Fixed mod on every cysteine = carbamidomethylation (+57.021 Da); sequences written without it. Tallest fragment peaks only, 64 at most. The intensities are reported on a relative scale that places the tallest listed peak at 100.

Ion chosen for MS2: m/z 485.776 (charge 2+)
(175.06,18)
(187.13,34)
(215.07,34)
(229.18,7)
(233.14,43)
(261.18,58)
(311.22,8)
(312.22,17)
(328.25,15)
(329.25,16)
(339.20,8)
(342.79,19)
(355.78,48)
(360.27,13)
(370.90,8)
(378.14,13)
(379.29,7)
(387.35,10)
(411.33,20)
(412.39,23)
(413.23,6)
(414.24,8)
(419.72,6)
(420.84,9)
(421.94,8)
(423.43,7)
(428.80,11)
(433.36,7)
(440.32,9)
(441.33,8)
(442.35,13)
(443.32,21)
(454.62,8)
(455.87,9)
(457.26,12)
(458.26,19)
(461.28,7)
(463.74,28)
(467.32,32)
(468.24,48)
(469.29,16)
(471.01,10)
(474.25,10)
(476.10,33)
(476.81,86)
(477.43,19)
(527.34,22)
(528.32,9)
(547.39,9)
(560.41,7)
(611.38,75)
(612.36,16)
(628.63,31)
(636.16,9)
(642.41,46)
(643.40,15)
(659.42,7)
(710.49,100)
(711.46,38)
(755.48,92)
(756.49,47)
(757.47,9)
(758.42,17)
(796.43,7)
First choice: FLVEAVHR, probability 99%
Chemical formula: C45H71N13O11 | Calculated monoisotopic mass: 969.5396 Da | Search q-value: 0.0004 | Protein: Uroporphyrinogen decarboxylase (hemE, Q1D1F0) | Protein positions: 329-336 | Taxon: Myxococcus xanthus | Precursor neutral mass: 969.537 Da
Peak assignments:
(175.06,18) y1
(187.13,34) ?
(215.07,34) ?
(229.18,7) ?
(233.14,43) a2
(261.18,58) b2
(311.22,8) ?
(312.22,17) y2
(328.25,15) ?
(329.25,16) ?
(339.20,8) ?
(342.79,19) ?
(355.78,48) y6^2
(360.27,13) b3
(370.90,8) ?
(378.14,13) ?
(379.29,7) ?
(387.35,10) ?
(411.33,20) y3
(412.39,23) y7^2
(413.23,6) ?
(414.24,8) ?
(419.72,6) ?
(420.84,9) ?
(421.94,8) ?
(423.43,7) ?
(428.80,11) ?
(433.36,7) ?
(440.32,9) ?
(441.33,8) ?
(442.35,13) ?
(443.32,21) ?
(454.62,8) ?
(455.87,9) ?
(457.26,12) ?
(458.26,19) ?
(461.28,7) a4
(463.74,28) ?
(467.32,32) ?
(468.24,48) ?
(469.29,16) ?
(471.01,10) ?
(474.25,10) ?
(476.10,33) ?
(476.81,86) prec-H2O^2
(477.43,19) ?
(527.34,22) ?
(528.32,9) ?
(547.39,9) ?
(560.41,7) b5
(611.38,75) y5
(612.36,16) y5 iso1
(628.63,31) ?
(636.16,9) ?
(642.41,46) ?
(643.40,15) ?
(659.42,7) b6
(710.49,100) y6
(711.46,38) y6 iso1
(755.48,92) ?
(756.49,47) ?
(757.47,9) ?
(758.42,17) ?
(796.43,7) b7

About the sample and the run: This one is from Myxococcus xanthus DK 1622. The sample: strain: DK1622; material: colony cells from interaction zone; medium: CTT agar (1.5%); pairing: wild type with wild type (non-boundary); genotype: wild type. Cleaved with trypsin. Instrument = LTQ Orbitrap Velos; fragmentation = CID. MS2 resolution: low (0.5 m/z tolerance).